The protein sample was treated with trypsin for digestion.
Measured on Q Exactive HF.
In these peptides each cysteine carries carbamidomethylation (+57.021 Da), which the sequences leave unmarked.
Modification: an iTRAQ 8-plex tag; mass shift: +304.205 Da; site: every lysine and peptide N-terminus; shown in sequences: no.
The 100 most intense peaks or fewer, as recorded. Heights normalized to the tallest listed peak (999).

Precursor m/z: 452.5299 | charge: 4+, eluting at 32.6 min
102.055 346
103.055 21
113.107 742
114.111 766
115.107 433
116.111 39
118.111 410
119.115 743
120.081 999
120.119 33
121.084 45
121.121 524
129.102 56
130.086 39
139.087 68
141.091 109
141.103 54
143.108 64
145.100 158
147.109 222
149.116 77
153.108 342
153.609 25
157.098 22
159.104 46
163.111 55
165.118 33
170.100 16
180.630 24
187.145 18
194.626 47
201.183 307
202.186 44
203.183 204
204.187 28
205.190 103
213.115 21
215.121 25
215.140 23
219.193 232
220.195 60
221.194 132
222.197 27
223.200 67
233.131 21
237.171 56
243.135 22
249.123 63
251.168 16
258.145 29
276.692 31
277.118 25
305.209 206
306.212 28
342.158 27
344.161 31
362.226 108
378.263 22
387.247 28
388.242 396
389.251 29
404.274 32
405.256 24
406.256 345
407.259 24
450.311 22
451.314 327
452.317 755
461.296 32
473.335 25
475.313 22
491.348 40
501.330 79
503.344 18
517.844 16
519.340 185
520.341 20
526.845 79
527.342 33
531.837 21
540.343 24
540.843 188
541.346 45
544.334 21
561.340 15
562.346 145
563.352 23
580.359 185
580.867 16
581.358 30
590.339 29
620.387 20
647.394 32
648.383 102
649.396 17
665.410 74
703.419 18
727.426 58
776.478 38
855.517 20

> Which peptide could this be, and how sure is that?
1. TIEKFEK (near certain, 98%)

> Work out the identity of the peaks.
immonium E 102.06, reporter ion 113.11, reporter ion 114.11, reporter ion 115.11, reporter ion 116.11, reporter ion 118.11, reporter ion 119.12, reporter ion 120.12, reporter ion 121.12, tag ion 305.21, tag ion iso1 306.21, a1 378.26, y4³⁺ 387.25, b1 406.26, b1 iso1 407.26, a2 491.35, b2-H2O 501.33, b2 519.34, b2 iso1 520.34, b4-H2O²⁺ 531.84, b4²⁺ 540.84, b4²⁺ iso1 541.35, y2-H2O 562.35, y2-H2O iso1 563.35, y2 580.36, y2 iso1 581.36, a3 620.39, b3 648.38, y3 727.43

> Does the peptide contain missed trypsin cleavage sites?
Yes, 1; the enzyme did not cut after K4.

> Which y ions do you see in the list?
y2, y3 and y4.

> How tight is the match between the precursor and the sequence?
Referenced to the computed m/z of 452.5328, the error is -6.3 ppm.

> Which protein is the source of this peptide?
Tr-type G domain-containing protein (A0A8C2NX36), residues 38 to 44; it is shared, with other genes numbering 13.